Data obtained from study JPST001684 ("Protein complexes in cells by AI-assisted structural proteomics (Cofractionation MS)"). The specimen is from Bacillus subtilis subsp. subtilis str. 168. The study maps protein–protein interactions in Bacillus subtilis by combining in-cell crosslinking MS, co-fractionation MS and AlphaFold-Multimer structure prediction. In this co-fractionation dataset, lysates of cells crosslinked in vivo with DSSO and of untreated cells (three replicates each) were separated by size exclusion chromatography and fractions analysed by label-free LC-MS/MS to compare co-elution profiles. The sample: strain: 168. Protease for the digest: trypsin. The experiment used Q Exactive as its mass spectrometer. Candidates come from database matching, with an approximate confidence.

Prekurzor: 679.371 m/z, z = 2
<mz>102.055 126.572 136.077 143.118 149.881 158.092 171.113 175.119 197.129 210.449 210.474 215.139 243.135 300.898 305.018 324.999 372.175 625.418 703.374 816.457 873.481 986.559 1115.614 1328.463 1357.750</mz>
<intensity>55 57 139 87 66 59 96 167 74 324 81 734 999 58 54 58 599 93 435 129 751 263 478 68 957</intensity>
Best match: LEELGLGLRKDD - 90%
Molecular formula: C58H100N16O21; Monoisotopic mass: 1356.7249 Da
Matched peaks: y6 703.374 | y7 +L 816.457 | y8 +G 873.481 | y9 +L 986.559 | y10 +E 1115.614 | b2 +LE 243.135 | b3 +E 372.175 | a2 215.139 | int(LG-CO) 143.118 | int(LG) 171.113 | imm E 102.055